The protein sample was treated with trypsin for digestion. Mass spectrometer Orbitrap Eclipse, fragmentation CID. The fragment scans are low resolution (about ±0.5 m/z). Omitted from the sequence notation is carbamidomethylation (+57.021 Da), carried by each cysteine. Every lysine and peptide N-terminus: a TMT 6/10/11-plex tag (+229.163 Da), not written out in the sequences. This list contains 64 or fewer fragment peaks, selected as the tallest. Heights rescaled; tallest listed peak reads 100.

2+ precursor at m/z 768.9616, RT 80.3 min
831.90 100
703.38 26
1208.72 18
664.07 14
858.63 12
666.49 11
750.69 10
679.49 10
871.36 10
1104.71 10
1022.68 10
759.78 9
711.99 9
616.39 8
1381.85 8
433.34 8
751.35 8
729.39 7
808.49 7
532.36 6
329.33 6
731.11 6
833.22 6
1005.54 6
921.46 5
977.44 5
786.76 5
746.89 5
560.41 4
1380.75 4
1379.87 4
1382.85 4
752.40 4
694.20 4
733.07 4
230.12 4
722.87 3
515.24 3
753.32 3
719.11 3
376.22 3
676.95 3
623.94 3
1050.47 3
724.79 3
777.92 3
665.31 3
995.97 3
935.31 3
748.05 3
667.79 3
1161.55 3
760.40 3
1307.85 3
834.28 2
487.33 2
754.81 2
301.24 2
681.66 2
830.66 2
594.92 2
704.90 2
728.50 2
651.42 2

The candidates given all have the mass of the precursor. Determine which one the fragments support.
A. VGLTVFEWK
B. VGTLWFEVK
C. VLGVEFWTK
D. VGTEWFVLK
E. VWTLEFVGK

E

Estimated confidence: high, 99%
Fragment annotation:
301.24  a(1)
329.33  b(1)
376.22  y(1)
433.34  y(2)
487.33  a(2)
532.36  y(3)
616.39  b(3)
679.49  y(4)
729.39  b(4)
759.78  prec-H2O^2
808.49  y(5)
858.63  b(5)
1005.54  b(6)
1022.68  y(7)
1104.71  b(7)
1161.55  b(8)
1208.72  y(8)